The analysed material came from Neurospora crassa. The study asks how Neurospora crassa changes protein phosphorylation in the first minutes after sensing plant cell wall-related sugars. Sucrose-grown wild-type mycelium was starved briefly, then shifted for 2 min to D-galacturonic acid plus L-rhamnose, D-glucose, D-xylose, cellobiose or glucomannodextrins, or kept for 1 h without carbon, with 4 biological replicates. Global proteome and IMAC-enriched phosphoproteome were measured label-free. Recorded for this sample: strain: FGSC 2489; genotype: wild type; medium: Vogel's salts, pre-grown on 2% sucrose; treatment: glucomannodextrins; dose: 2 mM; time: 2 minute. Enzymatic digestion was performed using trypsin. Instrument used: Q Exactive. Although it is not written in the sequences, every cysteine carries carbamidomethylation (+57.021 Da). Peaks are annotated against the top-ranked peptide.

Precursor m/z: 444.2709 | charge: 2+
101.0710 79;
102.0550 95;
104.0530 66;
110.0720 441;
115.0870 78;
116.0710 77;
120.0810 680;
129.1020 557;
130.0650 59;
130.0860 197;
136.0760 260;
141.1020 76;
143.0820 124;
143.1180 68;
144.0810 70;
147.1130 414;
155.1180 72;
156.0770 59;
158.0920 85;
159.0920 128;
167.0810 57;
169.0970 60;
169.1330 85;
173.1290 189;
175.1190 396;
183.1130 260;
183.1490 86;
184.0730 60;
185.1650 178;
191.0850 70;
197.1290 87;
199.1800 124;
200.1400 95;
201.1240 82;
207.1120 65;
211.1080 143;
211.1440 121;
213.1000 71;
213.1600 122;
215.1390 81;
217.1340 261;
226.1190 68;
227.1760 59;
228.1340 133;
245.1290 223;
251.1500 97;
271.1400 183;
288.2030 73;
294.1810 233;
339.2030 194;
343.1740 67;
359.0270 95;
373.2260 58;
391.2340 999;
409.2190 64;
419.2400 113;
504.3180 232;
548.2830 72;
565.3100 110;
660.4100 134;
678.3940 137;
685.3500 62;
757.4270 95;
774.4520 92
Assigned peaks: y1 (147.1130); y2 (294.1810); y3 (391.2340); y4 (504.3180); y6 (660.4100); y7 (774.4520); b2 (228.1340); y1-H2O (129.1020); y1-NH3 (130.0860); y3-H2O (373.2260); y7-NH3 (757.4270); b2-NH3 (211.1080); a2 (200.1400); internal NGV (271.1400); imm(F) (120.0810)
Candidates: {"LNGVLPFK": "99%"}
PTMs: none; Theoretical neutral mass: 886.5276 Da; Error: -0.4 ppm; Intensity explained: 43%; Cleavages seen: 6 of 7; From protein: Uncharacterized protein (NCU07363, Q7S0C0); Residues: 294-301; Organism: Neurospora crassa; Measured neutral mass: 886.527 Da; Order not shown by the fragments: G3-V4